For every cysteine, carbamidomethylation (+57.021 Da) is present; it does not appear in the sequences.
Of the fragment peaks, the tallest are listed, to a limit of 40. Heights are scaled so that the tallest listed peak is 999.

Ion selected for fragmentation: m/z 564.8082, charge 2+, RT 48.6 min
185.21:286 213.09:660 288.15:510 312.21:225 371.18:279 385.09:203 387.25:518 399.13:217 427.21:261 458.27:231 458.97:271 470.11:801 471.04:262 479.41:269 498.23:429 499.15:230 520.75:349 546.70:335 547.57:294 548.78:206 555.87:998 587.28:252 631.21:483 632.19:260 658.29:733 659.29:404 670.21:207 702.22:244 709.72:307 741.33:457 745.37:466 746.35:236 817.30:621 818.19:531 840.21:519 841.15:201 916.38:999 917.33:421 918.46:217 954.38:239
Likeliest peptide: VLVDAPDMIR [99%]
Modified residues: none; Molecular formula: C49H85N13O15S; Theoretical neutral mass: 1127.6009 Da; Matched intensity: 46%; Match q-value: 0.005
Assignments: 185.21 (a2); 213.09 (b2); 288.15 (y2); 312.21 (b3); 399.13 (a4); 427.21 (b4); 458.97 (y8++); 498.23 (b5); 555.87 (prec-H2O++); 631.21 (y5); 632.19 (y5 13C); 702.22 (y6); 817.30 (y7); 916.38 (y8); 917.33 (y8 13C); 954.38 (b9)

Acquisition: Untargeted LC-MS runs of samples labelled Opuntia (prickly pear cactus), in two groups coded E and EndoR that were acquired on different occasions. The proteins underwent trypsin digestion. Fragmentation method: CID. Low-resolution MS/MS; allow 0.5 m/z on fragment masses.